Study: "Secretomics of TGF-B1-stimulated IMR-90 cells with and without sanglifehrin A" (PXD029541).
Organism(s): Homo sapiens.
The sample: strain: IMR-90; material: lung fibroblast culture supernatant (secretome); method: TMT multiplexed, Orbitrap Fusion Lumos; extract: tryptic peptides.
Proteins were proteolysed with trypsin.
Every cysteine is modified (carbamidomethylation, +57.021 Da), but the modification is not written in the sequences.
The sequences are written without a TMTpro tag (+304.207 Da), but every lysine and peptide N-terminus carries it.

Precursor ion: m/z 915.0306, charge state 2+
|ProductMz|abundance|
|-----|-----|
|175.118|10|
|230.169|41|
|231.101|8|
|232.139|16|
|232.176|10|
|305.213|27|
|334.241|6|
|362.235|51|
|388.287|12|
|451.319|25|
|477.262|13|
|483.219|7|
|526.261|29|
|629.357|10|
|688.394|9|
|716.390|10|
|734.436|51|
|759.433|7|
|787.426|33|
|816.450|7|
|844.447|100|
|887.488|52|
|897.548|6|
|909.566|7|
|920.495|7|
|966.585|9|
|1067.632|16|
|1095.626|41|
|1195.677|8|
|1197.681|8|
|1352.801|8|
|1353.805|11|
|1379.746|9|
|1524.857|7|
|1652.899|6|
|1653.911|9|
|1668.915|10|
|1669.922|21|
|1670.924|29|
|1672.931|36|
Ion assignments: [(305.213, "intact tag"), (334.241, "a1+"), (362.235, "b1+"), (451.319, "y1+"), (477.262, "b2+"), (734.436, "y4+"), (909.566, "b3+"), (920.495, "y6+"), (966.585, "b4+"), (1067.632, "a5+"), (1095.626, "b5+"), (1352.801, "y7+"), (1353.805, "y7+ iso1")]
Ranked matches: {"GDKGEPGEK": "99%"}
Modified residues: only the fixed ones
Calculated monoisotopic mass: 1828.0512 Da
Error: -2.5 ppm
Cleavages seen: 6 of 8
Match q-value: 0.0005
Protein: Collagen alpha-2(I) chain (COL1A2, P08123)
Location: 1006-1014
Organism: Homo sapiens
Stretches of unproven order: P6-E8